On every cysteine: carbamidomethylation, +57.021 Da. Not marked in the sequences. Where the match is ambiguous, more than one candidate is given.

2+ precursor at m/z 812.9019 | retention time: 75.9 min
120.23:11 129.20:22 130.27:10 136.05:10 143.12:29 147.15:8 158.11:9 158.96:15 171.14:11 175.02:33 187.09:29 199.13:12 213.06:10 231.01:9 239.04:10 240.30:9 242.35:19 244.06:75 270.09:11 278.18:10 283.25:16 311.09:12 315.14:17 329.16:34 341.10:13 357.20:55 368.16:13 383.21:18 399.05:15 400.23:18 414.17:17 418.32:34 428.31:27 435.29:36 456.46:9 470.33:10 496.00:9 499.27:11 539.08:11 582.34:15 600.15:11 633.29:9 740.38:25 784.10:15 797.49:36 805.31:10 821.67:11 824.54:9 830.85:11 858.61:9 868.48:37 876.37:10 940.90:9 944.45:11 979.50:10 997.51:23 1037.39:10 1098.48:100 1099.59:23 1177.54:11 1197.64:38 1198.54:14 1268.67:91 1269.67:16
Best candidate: DAGIAVTEAGSAFPYR
How sure: 0.99
Precursor error: -0.0 ppm; Bonds covered: 12 of 15; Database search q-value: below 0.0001; Source protein: Putative aminotransferase MSMEG_6286/MSMEI_6121 (MSMEG_6286, A0R5R7); Taxon: Mycolicibacterium smegmatis
Annotated peaks: y1 = 175.02 | y3 = 435.29 | y4 = 582.34 | y6 = 740.38 | y7 = 797.49 | y8 = 868.48 | y9 = 997.51 | y10 = 1098.48 | y11 = 1197.64 | y12 = 1268.67 | b2 = 187.09 | b3 = 244.06 | b4 = 357.20 | b5 = 428.31 | y1-NH3 = 158.11 | y9-H2O = 979.50 | a4 = 329.16 | a5 = 400.23 | y9++ or a6 = 499.27 | F immonium = 120.23 | Y immonium = 136.05 | y10 13C = 1099.59 | y11 13C = 1198.54

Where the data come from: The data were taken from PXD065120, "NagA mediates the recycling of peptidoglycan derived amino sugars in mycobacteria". The sample under study is from Mycolicibacterium smegmatis. Recorded for this sample: material: whole cells; medium: Middlebrook 7H9; time: mid-exponential phase (OD600 0.8); genotype: wild type. Digestion of the proteins employed trypsin. Instrument of acquisition: Orbitrap Fusion. Fragment m/z values are accurate only to about 0.5.